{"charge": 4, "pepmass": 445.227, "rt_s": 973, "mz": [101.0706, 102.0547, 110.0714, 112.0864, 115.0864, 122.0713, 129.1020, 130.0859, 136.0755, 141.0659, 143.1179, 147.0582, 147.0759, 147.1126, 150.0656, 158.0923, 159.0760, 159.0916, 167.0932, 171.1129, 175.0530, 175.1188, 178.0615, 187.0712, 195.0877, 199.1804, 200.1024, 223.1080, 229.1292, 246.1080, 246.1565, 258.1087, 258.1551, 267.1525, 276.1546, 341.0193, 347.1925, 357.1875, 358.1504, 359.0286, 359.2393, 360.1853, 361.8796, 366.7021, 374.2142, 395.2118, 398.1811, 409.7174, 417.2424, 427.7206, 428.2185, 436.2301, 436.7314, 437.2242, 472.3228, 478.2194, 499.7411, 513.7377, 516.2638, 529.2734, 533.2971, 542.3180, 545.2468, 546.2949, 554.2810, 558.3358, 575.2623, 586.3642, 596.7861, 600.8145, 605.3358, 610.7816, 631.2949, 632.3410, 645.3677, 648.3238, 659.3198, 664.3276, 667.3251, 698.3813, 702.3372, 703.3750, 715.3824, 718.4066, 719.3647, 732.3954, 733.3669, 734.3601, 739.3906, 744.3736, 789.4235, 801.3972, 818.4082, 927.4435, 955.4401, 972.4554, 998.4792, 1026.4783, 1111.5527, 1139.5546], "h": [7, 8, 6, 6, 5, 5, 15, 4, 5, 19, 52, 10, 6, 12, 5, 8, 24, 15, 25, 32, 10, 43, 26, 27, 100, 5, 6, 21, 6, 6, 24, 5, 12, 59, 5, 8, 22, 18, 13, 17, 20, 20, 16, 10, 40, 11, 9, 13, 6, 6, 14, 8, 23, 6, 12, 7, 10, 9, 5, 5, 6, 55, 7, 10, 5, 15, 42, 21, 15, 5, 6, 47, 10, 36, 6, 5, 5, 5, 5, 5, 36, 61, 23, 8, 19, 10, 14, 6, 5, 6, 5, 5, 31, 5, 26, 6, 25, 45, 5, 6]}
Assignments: 101.0706 immonium Q; 110.0714 immonium H; 112.0864 immonium R-NH3; 158.0923 y1-NH3; 159.0916 immonium W; 167.0932 a2; 175.1188 y1; 195.0877 b2; 229.1292 y2-NH3; 246.1565 y2; 357.1875 y3-NH3; 374.2142 y3; 558.3358 y5; 575.2623 b10^2+; 600.8145 y10^2+; 610.7816 b11^2+; 667.3251 b12^2+
Call: GHPSAQWRDNALAQAR [high, 99%]
Modifications: none; Formula: C75H116N28O23; Theoretical neutral mass: 1776.8768 Da; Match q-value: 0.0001; Protein match: Phosphomethylpyrimidine synthase (thiC, B2UN46); Species: Akkermansia muciniphila
Apparently also in the isolation window: ADAWVAEK (2+), giving 147.1126 y1; 187.0712 b2; 258.1087 b3; 276.1546 y2; 347.1925 y3; 632.3410 y5; 703.3750 y6; 818.4082 y7

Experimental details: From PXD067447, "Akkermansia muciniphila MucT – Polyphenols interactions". The sample derives from Akkermansia muciniphila ATCC BAA-835. Experimental condition: strain: MucT (ATCC BAA-835); material: cells; medium: basal medium; treatment: vehicle control; time: 21 h. Digested with trypsin. The peptide ions were fragmented by HCD; the mass spectrometer was Orbitrap Exploris 480.